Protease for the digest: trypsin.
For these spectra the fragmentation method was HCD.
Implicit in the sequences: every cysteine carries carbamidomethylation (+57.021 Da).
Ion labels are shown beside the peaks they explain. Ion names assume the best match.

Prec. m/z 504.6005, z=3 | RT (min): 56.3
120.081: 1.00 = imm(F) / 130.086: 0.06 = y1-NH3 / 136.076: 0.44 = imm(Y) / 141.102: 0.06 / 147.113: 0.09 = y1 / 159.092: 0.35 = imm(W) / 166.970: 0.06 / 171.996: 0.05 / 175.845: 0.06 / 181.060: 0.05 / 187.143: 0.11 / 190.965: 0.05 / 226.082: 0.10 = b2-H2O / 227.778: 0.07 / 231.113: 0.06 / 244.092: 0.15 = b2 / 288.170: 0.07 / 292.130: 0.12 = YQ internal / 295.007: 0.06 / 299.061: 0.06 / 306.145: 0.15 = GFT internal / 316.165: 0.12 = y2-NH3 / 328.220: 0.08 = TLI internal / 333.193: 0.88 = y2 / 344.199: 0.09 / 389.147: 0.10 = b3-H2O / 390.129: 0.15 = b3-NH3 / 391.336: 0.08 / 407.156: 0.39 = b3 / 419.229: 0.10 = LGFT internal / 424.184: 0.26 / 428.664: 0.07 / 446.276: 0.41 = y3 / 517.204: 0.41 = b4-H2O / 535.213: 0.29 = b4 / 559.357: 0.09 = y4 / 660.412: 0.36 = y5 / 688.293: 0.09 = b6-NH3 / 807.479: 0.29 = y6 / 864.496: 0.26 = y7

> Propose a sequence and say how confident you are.
  QDYQLGFTLIWK [secure]